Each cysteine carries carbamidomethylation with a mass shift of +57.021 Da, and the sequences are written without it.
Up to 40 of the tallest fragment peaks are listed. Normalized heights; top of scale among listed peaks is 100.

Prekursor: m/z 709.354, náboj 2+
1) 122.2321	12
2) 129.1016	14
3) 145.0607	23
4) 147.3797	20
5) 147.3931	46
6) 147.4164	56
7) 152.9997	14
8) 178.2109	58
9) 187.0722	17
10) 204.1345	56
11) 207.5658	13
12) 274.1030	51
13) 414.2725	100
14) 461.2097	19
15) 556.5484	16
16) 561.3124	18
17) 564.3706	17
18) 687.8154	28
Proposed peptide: SGELDNQLM[Oxidation]PIGK (0.90)
Theoretical neutral mass: 1416.6919 Da | Share of listed intensity explained: 48% | Bonds covered: 5 of 12 | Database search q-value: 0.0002 | Residues whose order the peaks leave open: S1-G2, L4-L8, P10-I11, G12-K13
Marked peaks: 414.2725 y4+, 204.1345 y2+, 274.1030 b3+, 145.0607 b2+, 561.3124 y5+, 187.0722 internal-GE, 129.1016 y1-H2O+

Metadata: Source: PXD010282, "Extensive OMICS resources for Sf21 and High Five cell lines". Organisms in this study: Spodoptera frugiperda and Trichoplusia ni. The protein sample was treated with trypsin for digestion. Processing: isotope clusters collapsed and converted to charge 1; other peaks left as measured.